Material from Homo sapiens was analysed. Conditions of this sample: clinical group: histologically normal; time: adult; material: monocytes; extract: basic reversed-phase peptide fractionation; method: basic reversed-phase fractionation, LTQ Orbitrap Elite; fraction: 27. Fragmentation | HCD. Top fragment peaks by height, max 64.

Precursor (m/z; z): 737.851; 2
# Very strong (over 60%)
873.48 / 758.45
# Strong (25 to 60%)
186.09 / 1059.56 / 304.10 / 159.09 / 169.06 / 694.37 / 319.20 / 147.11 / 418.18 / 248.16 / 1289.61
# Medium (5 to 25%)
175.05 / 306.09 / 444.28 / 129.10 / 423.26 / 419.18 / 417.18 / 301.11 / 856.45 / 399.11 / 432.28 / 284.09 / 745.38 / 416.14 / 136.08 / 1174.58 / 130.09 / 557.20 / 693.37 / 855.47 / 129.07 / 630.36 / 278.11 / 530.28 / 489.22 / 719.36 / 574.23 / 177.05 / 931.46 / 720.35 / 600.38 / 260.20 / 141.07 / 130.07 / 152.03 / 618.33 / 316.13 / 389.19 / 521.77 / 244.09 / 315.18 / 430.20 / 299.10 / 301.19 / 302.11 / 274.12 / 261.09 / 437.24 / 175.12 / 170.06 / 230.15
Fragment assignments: 129.10 (y1-H2O), 130.09 (y1-NH3), 147.11 (y1), 159.09 (immonium W), 169.06 (b2-NH3), 186.09 (b2), 244.09 (QD internal), 260.20 (y2), 274.12 (DW-CO internal), 284.09 (b3-NH3), 301.11 (b3), 302.11 (DW internal), 315.18 (GTR internal), 399.11 (b4-NH3), 416.14 (b4), 430.20 (N[+0.9840]GTR internal), 437.24 (y8^2), 444.28 (y4), 521.77 (y9-NH3^2), 530.28 (y9^2), 600.38 (y5), 758.45 (y7), 855.47 (y8-H2O), 856.45 (y8-NH3), 873.48 (y8), 1059.56 (y9), 1174.58 (y10), 1289.61 (y11)
Call: GQDDWN[+0.9840]GTRPSLK
Confidence in the match: 99%
Modifications: deamidation on N6
Bonds covered: 9 of 12
Protein: KH domain-containing, RNA-binding, signal transduction-associated protein 1 (KHDRBS1, Q07666)
Protein positions: 412-424
Taxon: Homo sapiens
Observed mass: 1473.687 Da
Order not shown by the fragments: G1-Q2, G7-T8, P10-S11